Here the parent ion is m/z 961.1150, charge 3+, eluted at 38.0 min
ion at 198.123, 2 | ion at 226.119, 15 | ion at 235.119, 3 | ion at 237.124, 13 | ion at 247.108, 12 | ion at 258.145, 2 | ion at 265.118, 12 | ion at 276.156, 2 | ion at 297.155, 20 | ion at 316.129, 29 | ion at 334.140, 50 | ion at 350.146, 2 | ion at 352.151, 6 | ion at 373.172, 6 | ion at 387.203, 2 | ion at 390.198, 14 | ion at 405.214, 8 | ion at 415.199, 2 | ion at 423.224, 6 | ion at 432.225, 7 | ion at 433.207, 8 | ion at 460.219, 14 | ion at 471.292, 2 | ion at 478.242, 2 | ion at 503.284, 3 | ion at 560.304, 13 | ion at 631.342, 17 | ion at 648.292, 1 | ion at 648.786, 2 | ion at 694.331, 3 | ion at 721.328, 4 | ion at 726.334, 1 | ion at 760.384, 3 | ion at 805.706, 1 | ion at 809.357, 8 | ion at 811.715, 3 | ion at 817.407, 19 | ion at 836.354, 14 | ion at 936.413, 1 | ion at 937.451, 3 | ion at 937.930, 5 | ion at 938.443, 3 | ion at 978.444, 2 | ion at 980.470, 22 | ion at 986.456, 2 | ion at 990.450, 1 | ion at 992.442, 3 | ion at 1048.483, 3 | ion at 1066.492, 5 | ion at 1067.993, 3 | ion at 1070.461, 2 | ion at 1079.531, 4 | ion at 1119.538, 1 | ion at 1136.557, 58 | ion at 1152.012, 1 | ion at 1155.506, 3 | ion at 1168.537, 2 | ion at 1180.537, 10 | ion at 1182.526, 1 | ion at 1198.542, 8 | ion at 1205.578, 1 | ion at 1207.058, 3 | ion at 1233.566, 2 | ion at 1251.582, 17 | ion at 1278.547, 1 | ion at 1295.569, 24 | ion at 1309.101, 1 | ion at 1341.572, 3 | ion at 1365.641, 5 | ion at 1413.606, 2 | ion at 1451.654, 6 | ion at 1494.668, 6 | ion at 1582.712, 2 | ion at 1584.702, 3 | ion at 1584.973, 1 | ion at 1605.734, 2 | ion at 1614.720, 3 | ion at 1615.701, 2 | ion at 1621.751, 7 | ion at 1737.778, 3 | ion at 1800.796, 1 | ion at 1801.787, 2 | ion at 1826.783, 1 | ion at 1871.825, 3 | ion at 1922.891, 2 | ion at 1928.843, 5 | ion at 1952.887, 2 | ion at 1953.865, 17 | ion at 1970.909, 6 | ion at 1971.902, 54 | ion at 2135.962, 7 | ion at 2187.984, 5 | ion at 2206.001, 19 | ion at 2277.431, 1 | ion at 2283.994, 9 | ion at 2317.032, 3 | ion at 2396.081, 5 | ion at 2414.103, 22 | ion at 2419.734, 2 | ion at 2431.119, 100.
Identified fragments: 2431.119 = y(22), 1136.557 = y(11), 1971.902 = y(18), 334.140 = b(3)-H2O, 2414.103 = y(22)-NH3, 980.470 = y(9), 297.155 = int(PQA), 2206.001 = y(20), 817.407 = y(8), 631.342 = y(6), 1251.582 = y(12), 226.119 = int(PQ), 460.219 = int(PQAY), 390.198 = y(3), 560.304 = y(5), 237.124 = a(2), 265.118 = b(2), 247.108 = b(2)-H2O, 433.207 = b(4)-H2O, 1494.668 = y(14), 352.151 = b(3), 373.172 = y(3)-NH3, 937.930 = y(17)++, 2187.984 = y(20)-H2O, 1365.641 = y(13), 1079.531 = y(10), 721.328 = int(PHDKEN), 1737.778 = y(16), 503.284 = y(4), 760.384 = y(7), 1207.058 = y(22)-H2O++, 235.119 = int(PH), 1067.993 = y(19)++, 2317.032 = y(21)-NH3, 694.331 = b(12)++, 350.146 = int(PHD), 478.242 = int(PHDK), 276.156 = y(2), 198.123 = int(PQ-CO), 258.145 = y(2)-H2O, 1233.566 = y(12)-H2O, 986.456 = y(18)++, 1605.734 = y(15)-NH3, 990.450 = b(9)-NH3, 1309.101 = y(24)++, 1119.538 = y(11)-NH3
Candidate: YTSVPQAYPHDKENN[Deamidated]GVYGEAGINEK
Match probability: 98%
Mods: deamidation on N15 | Bond coverage: 21 of 25 | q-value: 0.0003 | Measured neutral mass: 2880.323 Da | Order not shown by the fragments: Y1-T2, P5-Q6, D11-K12, E25-K26

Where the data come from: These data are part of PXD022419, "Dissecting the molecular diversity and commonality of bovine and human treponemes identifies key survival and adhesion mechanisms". The sample: organism: Treponema phagedenis; material: cell pellet. Proteolysis was carried out with trypsin. Tandem mass spectra were obtained on Q Exactive.